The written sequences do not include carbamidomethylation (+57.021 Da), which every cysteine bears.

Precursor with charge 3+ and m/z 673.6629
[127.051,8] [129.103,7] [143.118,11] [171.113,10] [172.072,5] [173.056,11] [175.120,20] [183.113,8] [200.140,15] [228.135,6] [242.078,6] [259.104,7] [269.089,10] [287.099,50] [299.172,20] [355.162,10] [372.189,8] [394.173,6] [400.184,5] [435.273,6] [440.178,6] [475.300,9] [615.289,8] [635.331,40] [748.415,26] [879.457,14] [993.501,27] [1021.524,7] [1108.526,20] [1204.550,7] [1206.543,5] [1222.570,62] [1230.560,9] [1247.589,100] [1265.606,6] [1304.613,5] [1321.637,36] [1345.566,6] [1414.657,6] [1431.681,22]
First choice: NGN[Deamidated]IGIQVNDNMICATKR (confidence 50%); or N[Deamidated]GNIGIQVNDNMICATKR (confidence 45%)
Observed mass: 2017.967 Da
Marked peaks under the best match:
y1 +R	175.120
y4 +ATK	475.300
y5 +C	635.331
y6 +I	748.415
y7 +M	879.457
y8 +N	993.501
y9 +D	1108.526
y10 +N	1222.570
y11 +V	1321.637
b2 +NG	172.072
b3 +N[Deamidated]	287.099
b4 +I	400.184
y10-H2O	1204.550
y11-NH3	1304.613
y12-H2O	1431.681
b3-H2O	269.089
b5-NH3	440.178
a3	259.104
a4	372.189
int IG-CO	143.118
int IG	171.113
int GN[Deamidated]	173.056
int QV-CO	200.140
int QV	228.135
int GIQ	299.172

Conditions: Source organism: Exaiptasia diaphana. The sample: material: whole anemones; extract: TiO2 phosphopeptide enrichment after high pH fractionation. Digested with trypsin. Fragments with a clear isotope pattern were recalculated as singly charged ions.